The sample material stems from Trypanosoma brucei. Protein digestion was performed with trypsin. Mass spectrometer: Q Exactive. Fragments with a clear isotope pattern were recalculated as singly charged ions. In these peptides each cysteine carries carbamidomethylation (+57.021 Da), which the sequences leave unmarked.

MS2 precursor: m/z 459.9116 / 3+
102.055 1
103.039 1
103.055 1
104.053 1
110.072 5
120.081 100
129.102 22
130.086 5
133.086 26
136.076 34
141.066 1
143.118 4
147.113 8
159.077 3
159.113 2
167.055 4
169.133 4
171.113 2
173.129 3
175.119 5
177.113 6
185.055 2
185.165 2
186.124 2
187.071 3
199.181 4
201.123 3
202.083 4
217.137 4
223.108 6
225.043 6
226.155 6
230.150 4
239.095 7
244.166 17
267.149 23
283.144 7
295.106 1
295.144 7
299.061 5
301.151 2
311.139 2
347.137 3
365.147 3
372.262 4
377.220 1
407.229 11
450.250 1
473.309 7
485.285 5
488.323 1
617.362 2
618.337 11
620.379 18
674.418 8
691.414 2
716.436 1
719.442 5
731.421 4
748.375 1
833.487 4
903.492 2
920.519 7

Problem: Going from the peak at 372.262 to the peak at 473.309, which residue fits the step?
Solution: Taking the difference yields 101.047, in agreement with threonine (T), residue mass 101.048.

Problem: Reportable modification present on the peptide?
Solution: Nope.

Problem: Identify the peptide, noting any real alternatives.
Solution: {"FFYSNVFTKPK": "99%"}

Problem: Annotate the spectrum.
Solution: y1+ at 147.113; y2+ at 244.166; y3+ at 372.262; y4+ at 473.309; y5+ at 620.379; y6+ at 719.442; y7+ at 833.487; y8+ at 920.519; b2+ at 295.144; y1-H2O+ at 129.102; y1-NH3+ at 130.086; y2-H2O+ at 226.155; y8-NH3+ at 903.492; a2+ at 267.149; internal SN at 202.083; internal TK at 230.150; internal FY-CO at 283.144; internal SNV at 301.151; internal FY at 311.139; internal YSN-H2O at 347.137; internal YSN at 365.147; internal FTK at 377.220; imm F at 120.081; imm Y at 136.076

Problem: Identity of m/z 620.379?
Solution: The ion y5+ accounts for m/z 620.379: the last 5 residues (FTKPK), charge 1+.

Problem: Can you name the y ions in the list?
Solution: y1, y2, y3, y4, y5, y6, y7 and y8.

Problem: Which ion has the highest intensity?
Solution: m/z 120.081 is due to imm F, that is, the immonium ion of phenylalanine.

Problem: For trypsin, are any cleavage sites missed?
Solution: None present.